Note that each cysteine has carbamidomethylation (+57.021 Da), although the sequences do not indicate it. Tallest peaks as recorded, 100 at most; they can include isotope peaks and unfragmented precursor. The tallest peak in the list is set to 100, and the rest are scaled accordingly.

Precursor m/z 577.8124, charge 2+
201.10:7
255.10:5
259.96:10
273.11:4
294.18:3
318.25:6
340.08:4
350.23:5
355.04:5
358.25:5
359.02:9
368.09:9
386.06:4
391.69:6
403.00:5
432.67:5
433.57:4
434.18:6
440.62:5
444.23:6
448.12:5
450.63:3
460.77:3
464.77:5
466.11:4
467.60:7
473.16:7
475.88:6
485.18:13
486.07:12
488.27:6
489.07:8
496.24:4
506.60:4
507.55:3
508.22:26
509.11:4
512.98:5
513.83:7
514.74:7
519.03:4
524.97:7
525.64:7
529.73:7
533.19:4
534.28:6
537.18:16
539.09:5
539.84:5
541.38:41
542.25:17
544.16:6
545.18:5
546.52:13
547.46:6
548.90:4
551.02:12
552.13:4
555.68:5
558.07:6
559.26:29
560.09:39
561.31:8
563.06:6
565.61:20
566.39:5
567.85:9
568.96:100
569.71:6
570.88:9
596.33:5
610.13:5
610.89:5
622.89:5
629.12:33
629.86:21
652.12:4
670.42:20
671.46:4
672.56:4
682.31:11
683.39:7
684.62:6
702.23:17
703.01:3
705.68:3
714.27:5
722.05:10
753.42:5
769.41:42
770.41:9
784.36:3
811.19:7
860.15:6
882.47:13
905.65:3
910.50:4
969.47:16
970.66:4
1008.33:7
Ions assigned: 255.10 b3-H2O, 273.11 b3, 358.25 a4, 368.09 b4-H2O or y3-NH3, 485.18 b5, 541.38 y5, 542.25 y5 M+1, 568.96 prec-H2O^2, 596.33 b6-H2O, 670.42 y6, 753.42 b8-NH3, 769.41 y7, 882.47 y8, 969.47 y9, 970.66 y9 M+1
Plausible peptides:
  ANSIVEGVTHK, firm
Precursor mass error: +1.0 ppm
Matched intensity: 31%
Backbone bonds with an ion: 5 of 10
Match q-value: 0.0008
Protein: V-type proton ATPase subunit C (KP509_20G066700, A0A8T2SJE8)
Residues: 62-72
Order not fixed by the main ion series: A1-N2, G7-K11

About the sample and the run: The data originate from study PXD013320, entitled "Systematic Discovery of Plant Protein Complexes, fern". The specimen is from Ceratopteris richardii. Conditions of this sample: run type: fraction series; material: frond extract; extract: native extract, size exclusion chromatography. Protease: trypsin. Mass spectrometer: Orbitrap Fusion. Fragment masses are of low resolution, good to about 0.5 m/z.